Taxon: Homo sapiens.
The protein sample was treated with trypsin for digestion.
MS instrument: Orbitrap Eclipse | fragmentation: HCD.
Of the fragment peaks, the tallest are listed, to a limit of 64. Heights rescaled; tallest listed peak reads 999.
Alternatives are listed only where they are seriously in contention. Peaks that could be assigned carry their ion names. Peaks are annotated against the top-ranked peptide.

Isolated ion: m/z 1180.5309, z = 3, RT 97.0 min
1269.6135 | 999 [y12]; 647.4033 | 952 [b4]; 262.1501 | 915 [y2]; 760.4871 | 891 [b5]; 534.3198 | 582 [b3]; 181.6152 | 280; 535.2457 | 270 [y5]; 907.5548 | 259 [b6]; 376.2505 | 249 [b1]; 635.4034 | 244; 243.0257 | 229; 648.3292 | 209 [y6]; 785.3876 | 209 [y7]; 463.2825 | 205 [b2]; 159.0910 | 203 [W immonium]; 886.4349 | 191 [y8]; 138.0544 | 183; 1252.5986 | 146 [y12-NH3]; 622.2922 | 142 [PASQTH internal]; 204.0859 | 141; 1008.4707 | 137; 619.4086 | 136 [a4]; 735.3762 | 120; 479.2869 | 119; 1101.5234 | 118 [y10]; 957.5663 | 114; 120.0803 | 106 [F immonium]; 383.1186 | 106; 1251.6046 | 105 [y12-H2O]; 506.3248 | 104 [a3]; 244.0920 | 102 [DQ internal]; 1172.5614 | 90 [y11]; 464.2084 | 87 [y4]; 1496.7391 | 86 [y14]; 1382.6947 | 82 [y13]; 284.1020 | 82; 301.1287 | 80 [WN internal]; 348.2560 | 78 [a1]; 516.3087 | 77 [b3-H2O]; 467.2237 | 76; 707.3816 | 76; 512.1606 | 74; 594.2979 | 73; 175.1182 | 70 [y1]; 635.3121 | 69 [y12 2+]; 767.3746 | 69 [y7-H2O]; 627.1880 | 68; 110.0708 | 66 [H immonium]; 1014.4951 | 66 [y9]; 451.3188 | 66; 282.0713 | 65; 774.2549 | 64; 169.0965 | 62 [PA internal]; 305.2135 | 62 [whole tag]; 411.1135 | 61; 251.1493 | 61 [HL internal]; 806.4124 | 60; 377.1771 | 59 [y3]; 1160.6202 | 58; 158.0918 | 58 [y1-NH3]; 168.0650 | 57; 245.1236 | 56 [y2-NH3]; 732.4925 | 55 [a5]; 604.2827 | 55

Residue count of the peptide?
Residues: 28.

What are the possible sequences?
(+304.21)-ASALLFS(+79.97)S(+79.97)DEEDQWNIPASQTHLASDSR
Est. probability: 0.99

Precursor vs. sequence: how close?
The computed m/z is 1180.5278; the error is therefore +2.6 ppm.

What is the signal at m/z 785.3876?
The ion y7 accounts for m/z 785.3876: the last 7 residues (HLASDSR), charge 1+.

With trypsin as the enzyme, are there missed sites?
Missed cleavages: none.

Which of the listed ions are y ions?
y1, y2, y3, y4, y5, y6, y7, y8, y9, y10, y11, y12, y13 and y14.